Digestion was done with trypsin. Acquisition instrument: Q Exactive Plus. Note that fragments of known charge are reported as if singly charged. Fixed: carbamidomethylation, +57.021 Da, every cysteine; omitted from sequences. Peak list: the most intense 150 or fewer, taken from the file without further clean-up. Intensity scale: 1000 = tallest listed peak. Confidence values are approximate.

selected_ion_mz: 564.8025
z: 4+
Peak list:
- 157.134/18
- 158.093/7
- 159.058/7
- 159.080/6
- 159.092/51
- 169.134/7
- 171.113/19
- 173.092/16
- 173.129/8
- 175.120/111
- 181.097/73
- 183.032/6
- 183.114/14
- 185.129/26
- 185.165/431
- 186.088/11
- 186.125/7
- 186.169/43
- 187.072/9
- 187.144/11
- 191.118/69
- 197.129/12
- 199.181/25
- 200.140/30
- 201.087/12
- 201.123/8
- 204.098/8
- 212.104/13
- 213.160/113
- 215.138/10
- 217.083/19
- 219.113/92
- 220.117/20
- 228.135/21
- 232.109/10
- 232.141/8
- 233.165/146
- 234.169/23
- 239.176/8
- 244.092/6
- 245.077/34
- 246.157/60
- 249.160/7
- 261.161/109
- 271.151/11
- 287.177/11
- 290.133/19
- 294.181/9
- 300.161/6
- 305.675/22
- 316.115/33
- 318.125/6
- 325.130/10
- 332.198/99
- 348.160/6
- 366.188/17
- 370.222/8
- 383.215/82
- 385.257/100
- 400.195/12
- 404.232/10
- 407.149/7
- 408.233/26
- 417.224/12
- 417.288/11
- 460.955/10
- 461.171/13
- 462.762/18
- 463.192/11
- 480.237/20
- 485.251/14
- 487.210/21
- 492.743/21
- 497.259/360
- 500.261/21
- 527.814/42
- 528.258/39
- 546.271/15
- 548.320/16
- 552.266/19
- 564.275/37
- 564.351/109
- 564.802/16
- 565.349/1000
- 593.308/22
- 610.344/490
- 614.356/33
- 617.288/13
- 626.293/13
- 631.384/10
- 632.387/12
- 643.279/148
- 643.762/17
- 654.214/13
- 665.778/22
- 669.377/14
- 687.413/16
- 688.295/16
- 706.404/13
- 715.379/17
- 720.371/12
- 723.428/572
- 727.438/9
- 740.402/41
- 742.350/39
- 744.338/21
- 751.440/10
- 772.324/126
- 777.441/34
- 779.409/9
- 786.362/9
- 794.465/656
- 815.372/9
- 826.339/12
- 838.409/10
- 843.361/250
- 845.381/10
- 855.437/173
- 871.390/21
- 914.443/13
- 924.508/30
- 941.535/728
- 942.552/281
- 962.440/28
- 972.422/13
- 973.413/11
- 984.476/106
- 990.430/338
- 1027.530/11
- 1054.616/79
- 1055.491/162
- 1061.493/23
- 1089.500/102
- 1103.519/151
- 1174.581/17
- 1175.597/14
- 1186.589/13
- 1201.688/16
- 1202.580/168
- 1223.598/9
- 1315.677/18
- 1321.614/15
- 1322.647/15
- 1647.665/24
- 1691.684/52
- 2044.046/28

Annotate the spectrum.
y8 (941.535), y7 (794.465), y6 (723.428), y5 (610.344), a2 (185.165), y4 (497.259), b7 (855.437), b10 (1202.580), int FI-CO (233.165), b2 (213.160), y1 (175.120), int FI (261.161), b8 (984.476), int AFI (332.198), int AF (219.113), y3 (383.215), y9 (1054.616), int AF-CO (191.118), y2 (246.157), a2 M+1 (186.169), y9++ (527.814), b6 (740.402), b9++ (528.258), int DE (245.077), y7-NH3 (777.441), int DEA (316.115), y8-NH3 (924.508), int LN-CO (200.140), y17 (2044.046), int AL (185.129), int FI-CO M+1 (234.169), y5++ (305.675), int LN (228.135), b8++ (492.743), int AF M+1 (220.117), y4-NH3 (480.237), int DE-CO (217.083), y8-NH3++ (462.762), b11 (1315.677), int AL-CO (157.134), y3-NH3 (366.188), a10 (1174.581), y10 (1201.688), int EA-CO (173.092), parent++++ (564.802), y6-NH3 (706.404), int EA (201.087), int NRE (400.195), int NR (271.151), b7-NH3 (838.409), int VNR (370.222), y1-NH3 (158.093), int QD (244.092)

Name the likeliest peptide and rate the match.
LVNREQDEAFIFALLNHAR (very high)

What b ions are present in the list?
b2, b6, b7, b8, b9, b10 and b11.

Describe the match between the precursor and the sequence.
Calc. m/z 564.8026, error -0.1 ppm.

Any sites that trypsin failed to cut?
Yes, 1; the enzyme did not cut after R4.